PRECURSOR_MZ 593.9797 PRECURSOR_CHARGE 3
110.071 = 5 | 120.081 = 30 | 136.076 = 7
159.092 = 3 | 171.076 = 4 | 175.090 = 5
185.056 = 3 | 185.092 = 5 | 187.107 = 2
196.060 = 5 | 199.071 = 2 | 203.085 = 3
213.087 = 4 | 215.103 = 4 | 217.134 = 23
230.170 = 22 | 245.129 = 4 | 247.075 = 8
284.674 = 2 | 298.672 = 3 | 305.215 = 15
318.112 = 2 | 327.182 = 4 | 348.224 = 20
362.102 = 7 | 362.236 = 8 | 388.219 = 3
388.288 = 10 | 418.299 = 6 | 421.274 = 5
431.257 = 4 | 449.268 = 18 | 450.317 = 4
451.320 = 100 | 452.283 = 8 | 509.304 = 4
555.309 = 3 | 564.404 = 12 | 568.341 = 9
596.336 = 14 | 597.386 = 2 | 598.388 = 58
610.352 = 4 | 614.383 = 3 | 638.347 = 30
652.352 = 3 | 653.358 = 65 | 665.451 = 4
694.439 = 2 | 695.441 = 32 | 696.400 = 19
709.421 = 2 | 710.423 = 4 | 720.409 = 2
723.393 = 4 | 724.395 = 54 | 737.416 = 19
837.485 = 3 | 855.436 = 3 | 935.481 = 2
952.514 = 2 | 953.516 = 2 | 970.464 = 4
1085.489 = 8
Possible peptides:
1. [TMTpro]-GSFGAMDDPFK[TMTpro] (prob. 0.99)
Modified residues: a TMTpro tag on the N-terminus and a TMTpro tag on K11 | Calculated monoisotopic mass: 1778.9159 Da | Precursor error: +0.8 ppm | Explained intensity: 72% | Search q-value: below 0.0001 | Source protein: Epidermal growth factor receptor substrate 15-like 1 (EPS15L1, Q9UBC2) | Residues: 592-602 | Precursor neutral mass: 1778.917 Da
Assigned peaks: 120.081 is Imm-F, 175.090 is int. AM-CO, 185.092 is int. DP-CO, 203.085 is int. AM, 213.087 is int. DP, 217.134 is int. PF-CO, 245.129 is int. PF, 247.075 is int. MD, 305.215 is tag ion, 318.112 is int. AMD, 348.224 is y3++, 362.102 is int. MDD, 362.236 is b1+, 421.274 is a2+, 431.257 is b2-H2O+, 449.268 is b2+, 451.320 is y1+, 568.341 is a3+, 596.336 is b3+, 598.388 is y2+, 653.358 is b4+, 695.441 is y3+, 696.400 is a5+, 724.395 is b5+, 855.436 is b6+, 970.464 is b7+, 1085.489 is b8+

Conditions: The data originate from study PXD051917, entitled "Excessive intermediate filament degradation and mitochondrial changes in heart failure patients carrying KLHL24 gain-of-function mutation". The sample was taken from Homo sapiens. Protease: trypsin. Which instrument and fragmentation? Orbitrap Exploris 480 and HCD.